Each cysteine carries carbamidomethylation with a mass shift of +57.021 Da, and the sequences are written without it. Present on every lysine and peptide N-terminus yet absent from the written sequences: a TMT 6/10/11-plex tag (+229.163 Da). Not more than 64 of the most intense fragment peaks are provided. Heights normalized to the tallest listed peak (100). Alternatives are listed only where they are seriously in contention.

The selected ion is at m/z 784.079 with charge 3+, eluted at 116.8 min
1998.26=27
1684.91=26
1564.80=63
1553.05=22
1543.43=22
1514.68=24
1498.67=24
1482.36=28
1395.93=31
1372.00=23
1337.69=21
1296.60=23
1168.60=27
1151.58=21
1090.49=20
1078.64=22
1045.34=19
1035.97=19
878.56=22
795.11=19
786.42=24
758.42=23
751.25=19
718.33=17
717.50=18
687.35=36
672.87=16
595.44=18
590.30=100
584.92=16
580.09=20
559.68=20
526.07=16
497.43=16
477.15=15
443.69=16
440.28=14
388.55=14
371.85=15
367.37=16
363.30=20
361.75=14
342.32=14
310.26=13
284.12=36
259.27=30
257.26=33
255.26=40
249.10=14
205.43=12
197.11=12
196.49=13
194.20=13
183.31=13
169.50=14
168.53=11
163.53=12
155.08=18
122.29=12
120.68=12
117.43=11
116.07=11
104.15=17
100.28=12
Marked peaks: 1168.60 (y10), 1564.80 (y14), 590.30 (b4), 687.35 (b5), 786.42 (b6), 1151.58 (y10-NH3), 758.42 (a6)
Likeliest peptide: GTSDPVPGELTDNTAQHLIR
Reliability: 60%
Not ruled out: something unlisted - 40%

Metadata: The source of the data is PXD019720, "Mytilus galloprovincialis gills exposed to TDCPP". The sample under study is from Mytilus galloprovincialis. Experimental condition: run type: fraction series; material: gills; mixed conditions: control, solvent control (acetone) and TDCPP 10 µg/L at 7 and 28 days; extract: high pH reversed-phase peptide fraction; fraction: fraction 2. Proteins were subjected to digestion with trypsin. Spectra from LTQ Orbitrap Elite.